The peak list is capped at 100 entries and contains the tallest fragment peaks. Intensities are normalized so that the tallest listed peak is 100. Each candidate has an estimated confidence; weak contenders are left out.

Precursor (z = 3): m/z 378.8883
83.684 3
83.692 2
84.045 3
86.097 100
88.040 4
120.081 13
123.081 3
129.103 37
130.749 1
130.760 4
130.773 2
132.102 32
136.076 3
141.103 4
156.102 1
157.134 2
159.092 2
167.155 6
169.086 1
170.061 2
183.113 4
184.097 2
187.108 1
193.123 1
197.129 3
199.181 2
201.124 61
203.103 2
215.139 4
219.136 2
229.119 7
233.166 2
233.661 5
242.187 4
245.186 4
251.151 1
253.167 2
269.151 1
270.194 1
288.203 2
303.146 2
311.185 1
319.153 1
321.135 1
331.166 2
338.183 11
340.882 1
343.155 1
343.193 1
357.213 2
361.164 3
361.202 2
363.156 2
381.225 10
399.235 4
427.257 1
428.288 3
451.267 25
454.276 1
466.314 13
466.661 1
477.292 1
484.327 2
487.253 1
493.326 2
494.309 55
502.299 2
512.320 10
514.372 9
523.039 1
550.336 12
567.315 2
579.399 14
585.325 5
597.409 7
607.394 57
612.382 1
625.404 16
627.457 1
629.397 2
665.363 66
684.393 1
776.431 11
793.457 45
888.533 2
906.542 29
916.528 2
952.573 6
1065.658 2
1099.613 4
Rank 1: DLIKDVLRY (0.99)
PTMs: none
Formula: C52H87N13O15
Precursor mass error: -1.2 ppm
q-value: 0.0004
Taxon: Homo sapiens
Observed mass: 1133.643 Da
Annotated peaks:
  338.183 y2
  451.267 y3
  550.336 y4
  665.363 y5
  793.457 y6
  906.542 y7
  229.119 b2
  585.325 b5
  684.393 b6
  477.292 b8^2+
  776.431 y6-17
  888.533 y7-18
  567.315 b5-18
  88.040 a1
  201.124 a2
  242.187 int(IK)
  270.194 int(LR)
  357.213 int(IKD)
  86.097 imm L/I
  136.076 imm Y

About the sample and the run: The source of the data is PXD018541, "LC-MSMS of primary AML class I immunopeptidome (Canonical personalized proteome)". The sample material stems from Homo sapiens. Experimental condition: material: xenograft tumor from NSG mouse; clinical group: acute myeloid leukemia; extract: MHC class I peptides. Peptides analyzed as is, no protease digest. The spectra were recorded on Q Exactive HF.